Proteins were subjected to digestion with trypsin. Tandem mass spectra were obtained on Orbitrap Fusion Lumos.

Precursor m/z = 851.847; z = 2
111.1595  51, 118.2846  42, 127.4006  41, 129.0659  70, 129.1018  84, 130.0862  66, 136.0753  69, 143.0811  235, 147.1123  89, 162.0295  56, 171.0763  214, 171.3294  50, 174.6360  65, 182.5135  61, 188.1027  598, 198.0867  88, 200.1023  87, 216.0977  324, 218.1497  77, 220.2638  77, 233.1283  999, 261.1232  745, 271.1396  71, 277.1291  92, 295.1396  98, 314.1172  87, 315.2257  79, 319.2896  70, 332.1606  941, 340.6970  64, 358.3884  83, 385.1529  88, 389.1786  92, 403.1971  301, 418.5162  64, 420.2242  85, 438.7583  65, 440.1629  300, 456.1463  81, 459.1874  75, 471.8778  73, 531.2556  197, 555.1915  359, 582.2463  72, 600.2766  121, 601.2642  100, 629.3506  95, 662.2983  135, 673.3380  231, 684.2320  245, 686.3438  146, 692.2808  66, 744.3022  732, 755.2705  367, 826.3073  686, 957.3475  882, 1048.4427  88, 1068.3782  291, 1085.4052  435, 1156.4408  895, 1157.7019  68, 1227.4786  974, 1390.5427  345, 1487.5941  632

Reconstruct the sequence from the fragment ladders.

The neutral mass is 1701.679 Da for the 2+ precursor at m/z 851.847.

y ions, from the C-terminus, starting at water plus a proton (19.018):
y1 147.1123: +128.0945 = K
y2 218.1497: +71.0374 = A
y3 440.1629: +222.0132 = C(+119.00)
y4 555.1915: +115.0286 = D
y5 684.2320: +129.0405 = E
y6 755.2705: +71.0385 = A
y7 826.3073: +71.0368 = A
y8 957.3475: +131.0402 = M
y9 1085.4052: +128.0577 = Q
y10 1156.4408: +71.0356 = A
y11 1227.4786: +71.0378 = A
y12 1390.5427: +163.0641 = Y
y13 1487.5941: +97.0514 = P
How far from the last y ion to MH+? 215.09 = possibly N + T, or Q + S (order not shown)

Reading, N- to C-terminus: {215.09}PYAAQMAAEDC[+119.0041]AK (unresolved stretches are given as masses).

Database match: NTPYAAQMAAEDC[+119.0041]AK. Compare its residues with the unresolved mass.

215.09 = NT (calculated 215.091)
Calculated mass 1701.680 Da; observed 1701.679 Da.

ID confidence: 0.90
Identified fragments: 129.1018 [y(1)-H2O], 130.0862 [y(1)-NH3], 136.0753 [imm Y], 143.0811 [internal AA], 147.1123 [y(1)], 188.1027 [a(2)], 198.0867 [b(2)-H2O], 200.1023 [internal AQ], 216.0977 [b(2)], 218.1497 [y(2)], 233.1283 [internal PY-CO], 261.1232 [internal PY], 271.1396 [internal AAQ], 295.1396 [b(3)-H2O], 332.1606 [internal PYA], 403.1971 [internal PYAA], 440.1629 [y(3)], 459.1874 [b(4)-NH3], 531.2556 [internal PYAAQ], 555.1915 [y(4)], 600.2766 [b(6)-H2O], 601.2642 [b(6)-NH3], 662.2983 [internal PYAAQM], 684.2320 [y(5)], 744.3022 [y(13)++], 755.2705 [y(6)], 826.3073 [y(7)], 957.3475 [y(8)], 1068.3782 [y(9)-NH3], 1085.4052 [y(9)], 1156.4408 [y(10)], 1227.4786 [y(11)], 1390.5427 [y(12)], 1487.5941 [y(13)]